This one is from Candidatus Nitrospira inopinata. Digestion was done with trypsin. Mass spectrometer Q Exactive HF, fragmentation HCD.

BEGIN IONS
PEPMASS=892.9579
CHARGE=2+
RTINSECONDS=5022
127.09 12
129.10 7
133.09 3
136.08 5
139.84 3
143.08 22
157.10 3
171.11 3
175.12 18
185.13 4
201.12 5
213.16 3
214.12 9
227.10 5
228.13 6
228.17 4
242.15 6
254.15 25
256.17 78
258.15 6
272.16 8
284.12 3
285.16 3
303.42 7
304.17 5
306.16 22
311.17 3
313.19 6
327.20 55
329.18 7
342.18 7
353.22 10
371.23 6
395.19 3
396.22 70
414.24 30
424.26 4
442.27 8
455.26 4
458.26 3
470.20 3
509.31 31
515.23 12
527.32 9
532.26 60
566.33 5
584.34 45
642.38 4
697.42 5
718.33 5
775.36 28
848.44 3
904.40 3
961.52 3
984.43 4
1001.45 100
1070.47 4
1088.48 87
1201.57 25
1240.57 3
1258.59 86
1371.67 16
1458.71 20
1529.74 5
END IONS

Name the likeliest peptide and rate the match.
(+43.01)-VLASLGLSPEGWPEMR
Reliability: fairly high

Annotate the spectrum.
143.08 b1
171.11 int. LG
175.12 y1
185.13 int. LA
201.12 int. SL
227.10 int. PE
228.17 a2
254.15 int. LAS-18
256.17 b2
258.15 int. SLG
272.16 int. LAS
284.12 int. PEG
306.16 y2
327.20 b3
329.18 int. ASLG
371.23 int. SLGL
396.22 b4-18
414.24 b4
470.20 int. PEGW
509.31 b5-18
515.23 y4-17
527.32 b5
532.26 y4
566.33 b6-18
584.34 b6
697.42 b7
718.33 y5
775.36 y6
904.40 y7
984.43 y8-17
1001.45 y8
1070.47 y9-18
1088.48 y9
1201.57 y10
1240.57 y11-18
1258.59 y11
1371.67 y12
1458.71 y13
1529.74 y14

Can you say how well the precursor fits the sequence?
Calculated m/z 892.9536 implies an error of +4.8 ppm.